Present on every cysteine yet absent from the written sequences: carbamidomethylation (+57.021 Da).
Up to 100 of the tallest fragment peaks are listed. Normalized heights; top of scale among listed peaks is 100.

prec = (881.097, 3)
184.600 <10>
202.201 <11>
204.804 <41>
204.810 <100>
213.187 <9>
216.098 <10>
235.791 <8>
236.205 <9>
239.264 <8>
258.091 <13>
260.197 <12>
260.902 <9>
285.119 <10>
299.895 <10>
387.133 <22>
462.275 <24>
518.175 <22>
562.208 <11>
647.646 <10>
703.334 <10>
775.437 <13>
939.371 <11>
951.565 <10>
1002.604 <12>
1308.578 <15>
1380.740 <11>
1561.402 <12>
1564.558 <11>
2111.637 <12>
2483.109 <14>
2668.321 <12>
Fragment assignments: 260.197: y2 | 462.275: y4 | 775.437: y7 | 258.091: b2 | 387.133: b3 | 518.175: b4
Top candidate: PCEMPFNEGISSQYLIEALAMLK - strong
Modified residues: only the fixed ones | Calculated mass: 2640.2638 Da | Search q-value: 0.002 | Neutral mass: 2640.269 Da | Order not shown by the fragments: P1-C2, P5-I16, E17-L19, A20-M21, L22-K23

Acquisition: Peptides were produced with trypsin as the protease. Spectra were acquired on Q Exactive.